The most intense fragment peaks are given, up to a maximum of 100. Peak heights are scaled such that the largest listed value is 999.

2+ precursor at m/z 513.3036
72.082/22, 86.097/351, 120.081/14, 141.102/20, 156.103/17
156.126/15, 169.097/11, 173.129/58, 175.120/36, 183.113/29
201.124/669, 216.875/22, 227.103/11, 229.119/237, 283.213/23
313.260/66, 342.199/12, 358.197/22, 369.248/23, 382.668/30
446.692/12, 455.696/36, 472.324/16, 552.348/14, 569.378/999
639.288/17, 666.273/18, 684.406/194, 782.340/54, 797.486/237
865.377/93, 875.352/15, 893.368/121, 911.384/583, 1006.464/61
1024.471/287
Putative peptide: DIIDPAILR
Estimated confidence: 35%
Other possibilities: DILDPALLR [35%]; DLIDPALLR [25%]
Identified fragments (best match):
569.38	y5
201.12	a2
86.10	imm. L/I
229.12	b2
797.49	y7
684.41	y6
175.12	y1
141.10	internal PA-CO
472.32	y4
552.35	y5-NH3
342.20	b3
169.10	internal PA

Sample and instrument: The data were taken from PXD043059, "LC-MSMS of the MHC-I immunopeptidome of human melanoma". Sample organism: Homo sapiens. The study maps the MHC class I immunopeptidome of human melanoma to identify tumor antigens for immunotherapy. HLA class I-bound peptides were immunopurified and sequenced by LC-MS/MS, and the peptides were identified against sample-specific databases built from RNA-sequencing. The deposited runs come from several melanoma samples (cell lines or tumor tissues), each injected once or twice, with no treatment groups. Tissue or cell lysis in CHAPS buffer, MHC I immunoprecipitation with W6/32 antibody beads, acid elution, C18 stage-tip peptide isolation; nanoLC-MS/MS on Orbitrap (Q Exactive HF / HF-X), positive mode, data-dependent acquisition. The peptides went into the measurement without being digested by a protease.